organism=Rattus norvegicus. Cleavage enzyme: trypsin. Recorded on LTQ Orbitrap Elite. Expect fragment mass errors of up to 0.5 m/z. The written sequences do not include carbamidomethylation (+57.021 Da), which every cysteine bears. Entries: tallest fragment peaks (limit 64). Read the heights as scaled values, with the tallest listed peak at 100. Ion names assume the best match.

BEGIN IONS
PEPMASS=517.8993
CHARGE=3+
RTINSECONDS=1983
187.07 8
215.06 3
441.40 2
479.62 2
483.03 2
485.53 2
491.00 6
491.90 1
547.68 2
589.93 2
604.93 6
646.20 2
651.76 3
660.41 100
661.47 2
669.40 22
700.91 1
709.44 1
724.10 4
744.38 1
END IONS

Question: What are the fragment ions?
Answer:
| m/z | ion |
|---|---|
| 187.07 | a2 |
| 215.06 | b2 |
| 441.40 | y6^2 |
| 479.62 | y11^3 |
| 491.00 | y7^2 |
| 604.93 | y9^2 |
| 660.41 | y10-H2O^2 |
| 669.40 | y10^2 |

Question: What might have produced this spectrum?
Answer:
1) DVT[+27.9949]NNVHYENYR (0.85)

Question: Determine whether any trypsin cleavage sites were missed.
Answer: No missed sites.

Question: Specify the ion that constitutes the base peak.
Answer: m/z 660.41 is due to y10-H2O^2, that is, the last 10 residues (TNNVHYENYR), charge 2+ after loss of water.

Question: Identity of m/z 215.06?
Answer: The ion b2 accounts for m/z 215.06: the first 2 residues (DV), charge 1+.

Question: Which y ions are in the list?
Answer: y6, y7, y9, y10 and y11.